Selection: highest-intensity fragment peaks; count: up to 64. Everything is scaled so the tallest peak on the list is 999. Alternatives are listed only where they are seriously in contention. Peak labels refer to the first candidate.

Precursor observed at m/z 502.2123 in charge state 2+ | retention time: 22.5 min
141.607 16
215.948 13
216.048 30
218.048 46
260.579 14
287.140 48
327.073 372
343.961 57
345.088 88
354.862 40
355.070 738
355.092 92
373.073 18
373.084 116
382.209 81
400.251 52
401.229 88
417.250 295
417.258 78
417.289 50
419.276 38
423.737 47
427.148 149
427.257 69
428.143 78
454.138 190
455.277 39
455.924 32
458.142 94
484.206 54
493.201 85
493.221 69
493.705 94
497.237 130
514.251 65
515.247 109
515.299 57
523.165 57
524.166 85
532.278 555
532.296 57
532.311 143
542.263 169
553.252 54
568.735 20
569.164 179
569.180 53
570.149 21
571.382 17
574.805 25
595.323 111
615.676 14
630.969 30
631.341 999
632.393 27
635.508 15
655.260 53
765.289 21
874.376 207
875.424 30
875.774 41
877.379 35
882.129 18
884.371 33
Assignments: y(3) (417.250), y(4) (532.278), y(5) (631.341), y(6) (874.376), b(2) (373.084), y(2)-NH3 (287.140), y(4)-NH3 (515.247), b(2)-H2O (355.070), b(3)-H2O (454.138), b(4)-H2O (569.164), a(2) (345.088), prec-H2O^2 (493.201), prec-NH3^2 (493.705)
Proposed sequence: EY[Phospho]VDLER (confidence 0.99)
Molecular formula: C40H63N10O18P
Precursor mass error: +4.1 ppm
Intensity explained: 54%
Protein match: Core-binding factor subunit beta (CBFB, Q13951)
Residues: 84-90
Species: Homo sapiens
Neutral mass: 1002.410 Da
Residues the ladder does not order: L5-R7

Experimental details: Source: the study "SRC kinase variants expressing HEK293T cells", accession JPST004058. The sample derives from Homo sapiens. Enzymatic digestion was performed using trypsin.